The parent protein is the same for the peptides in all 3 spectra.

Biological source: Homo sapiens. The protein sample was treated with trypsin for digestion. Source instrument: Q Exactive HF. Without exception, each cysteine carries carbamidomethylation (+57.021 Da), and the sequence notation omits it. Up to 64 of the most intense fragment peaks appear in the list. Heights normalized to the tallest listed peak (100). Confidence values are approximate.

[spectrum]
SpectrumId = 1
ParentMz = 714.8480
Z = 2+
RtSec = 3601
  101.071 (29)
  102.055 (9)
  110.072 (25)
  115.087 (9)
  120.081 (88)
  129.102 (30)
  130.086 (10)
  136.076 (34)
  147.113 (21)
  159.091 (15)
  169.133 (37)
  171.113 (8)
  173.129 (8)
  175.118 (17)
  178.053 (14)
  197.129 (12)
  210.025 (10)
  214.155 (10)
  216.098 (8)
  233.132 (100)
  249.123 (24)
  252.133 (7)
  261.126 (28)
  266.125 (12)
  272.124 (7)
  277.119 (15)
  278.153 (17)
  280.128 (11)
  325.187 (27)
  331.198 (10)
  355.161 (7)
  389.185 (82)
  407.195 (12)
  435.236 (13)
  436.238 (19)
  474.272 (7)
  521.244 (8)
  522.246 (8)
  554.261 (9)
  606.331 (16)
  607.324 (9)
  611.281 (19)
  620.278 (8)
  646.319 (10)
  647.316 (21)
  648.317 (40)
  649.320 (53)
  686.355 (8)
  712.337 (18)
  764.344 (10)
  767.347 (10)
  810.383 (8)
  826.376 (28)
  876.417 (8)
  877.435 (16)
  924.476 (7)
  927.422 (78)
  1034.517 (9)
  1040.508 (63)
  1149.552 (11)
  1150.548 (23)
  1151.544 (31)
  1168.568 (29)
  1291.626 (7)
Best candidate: M[Oxidation]LQITNTGFEMK (99%)
Matched peaks:
233.132 a2
120.081 imm F
389.185 b3
927.422 y8
1040.508 y9
1151.544 b10
129.102 y1-H2O
1168.568 y10
101.071 imm Q
261.126 b2
826.376 y7
325.187 b3-CH4SO
249.123 internal FE-CO
1150.548 y10-H2O
147.113 y1
611.281 y5
712.337 y6
278.153 y2
277.119 internal FE
197.129 b2-CH4SO
407.195 y3
130.086 y1-NH3
102.055 imm E
554.261 y4
216.098 internal TN

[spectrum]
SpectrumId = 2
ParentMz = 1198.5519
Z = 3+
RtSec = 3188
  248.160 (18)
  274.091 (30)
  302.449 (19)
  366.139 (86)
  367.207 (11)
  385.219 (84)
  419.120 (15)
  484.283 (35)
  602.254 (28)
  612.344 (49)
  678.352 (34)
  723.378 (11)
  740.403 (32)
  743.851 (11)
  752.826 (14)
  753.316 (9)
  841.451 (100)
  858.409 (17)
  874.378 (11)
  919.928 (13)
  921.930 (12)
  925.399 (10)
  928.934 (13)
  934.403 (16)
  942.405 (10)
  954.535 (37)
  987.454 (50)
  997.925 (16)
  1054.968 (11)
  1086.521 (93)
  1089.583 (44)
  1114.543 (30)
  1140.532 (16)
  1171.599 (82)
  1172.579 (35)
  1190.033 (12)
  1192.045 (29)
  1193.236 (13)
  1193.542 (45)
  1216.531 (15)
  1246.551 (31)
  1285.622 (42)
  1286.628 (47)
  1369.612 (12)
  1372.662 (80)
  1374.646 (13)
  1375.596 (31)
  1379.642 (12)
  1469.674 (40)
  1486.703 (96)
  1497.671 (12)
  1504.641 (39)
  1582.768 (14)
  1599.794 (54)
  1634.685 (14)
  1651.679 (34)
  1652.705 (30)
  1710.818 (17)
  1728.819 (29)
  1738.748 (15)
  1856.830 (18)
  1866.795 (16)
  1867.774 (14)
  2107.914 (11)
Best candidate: VLNCDKQEVCEEFSQQLNSNGCITQQVHTK (99%)
Matched peaks:
841.451 y7
1486.703 y13
1086.521 b9
385.219 y3
1171.599 y10
1372.662 y12
1599.794 y14
987.454 b8
612.344 y5
1286.628 y11 13C
1285.622 y11
1469.674 y13-NH3
1504.641 b12
954.535 y8
484.283 y4
740.403 y6
1375.596 b11
1246.551 b10
602.254 b5
248.160 y2
1710.818 y15-NH3
858.409 b7
1866.795 b15
997.925 b16++
1738.748 b14
419.120 internal CEE
1634.685 b13-NH3
752.826 b12++
1582.768 y14-NH3
919.928 y16-NH3++
723.378 y6-NH3
2107.914 b17
367.207 y3-H2O
743.851 y13++
925.399 b15-NH3++

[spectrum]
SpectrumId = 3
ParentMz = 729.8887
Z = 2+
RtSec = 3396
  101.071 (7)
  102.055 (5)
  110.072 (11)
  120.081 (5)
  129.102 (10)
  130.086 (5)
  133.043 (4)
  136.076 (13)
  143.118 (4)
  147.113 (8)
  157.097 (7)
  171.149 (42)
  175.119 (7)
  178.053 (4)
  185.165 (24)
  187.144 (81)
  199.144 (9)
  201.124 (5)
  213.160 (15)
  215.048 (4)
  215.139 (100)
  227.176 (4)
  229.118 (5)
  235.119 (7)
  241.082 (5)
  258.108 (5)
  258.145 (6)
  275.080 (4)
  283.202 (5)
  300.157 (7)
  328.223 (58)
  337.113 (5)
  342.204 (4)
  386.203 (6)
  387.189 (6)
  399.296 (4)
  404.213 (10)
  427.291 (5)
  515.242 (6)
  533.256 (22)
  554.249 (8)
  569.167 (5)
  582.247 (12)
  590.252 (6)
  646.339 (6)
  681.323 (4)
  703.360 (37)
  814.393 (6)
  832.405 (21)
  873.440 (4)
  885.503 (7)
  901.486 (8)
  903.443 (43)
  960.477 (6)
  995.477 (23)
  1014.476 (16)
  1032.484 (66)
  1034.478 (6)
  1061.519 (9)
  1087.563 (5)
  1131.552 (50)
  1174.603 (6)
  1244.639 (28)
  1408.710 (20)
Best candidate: TLLVEAEGIEQEK (99%)
Matched peaks:
215.139 b2
187.144 a2
1032.484 y9
328.223 b3
1131.552 y10
903.443 y8
703.360 y6
1244.639 y11
185.165 internal LV-CO
533.256 y4
832.405 y7
1014.476 y9-H2O
213.160 internal LV
129.102 y1-H2O
404.213 y3
147.113 y1
101.071 imm Q
515.242 y4-H2O
258.145 y2-H2O
387.189 y3-NH3
386.203 y3-H2O
814.393 y7-H2O
646.339 y5
229.118 internal VE
130.086 y1-NH3
427.291 b4
102.055 imm E
258.108 internal EQ
201.124 internal VE-CO
342.204 internal LVE
399.296 a4
227.176 internal LL
Likely also present: IADVTSGLIGGEDGR [z=2] - y1 175.119, b3 300.157, y6 590.252, y9 873.440, y10 960.477, y11 1061.519

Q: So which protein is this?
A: Pregnancy zone protein (PZP, P20742).

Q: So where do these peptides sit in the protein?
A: VLNCDKQEVCEEFSQQLNSNGCITQQVHTK (274-303), MLQITNTGFEMK (304-315), TLLVEAEGIEQEK (908-920).

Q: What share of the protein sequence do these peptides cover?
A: The peptides cover 55 of the 1482 residues, i.e. 4%.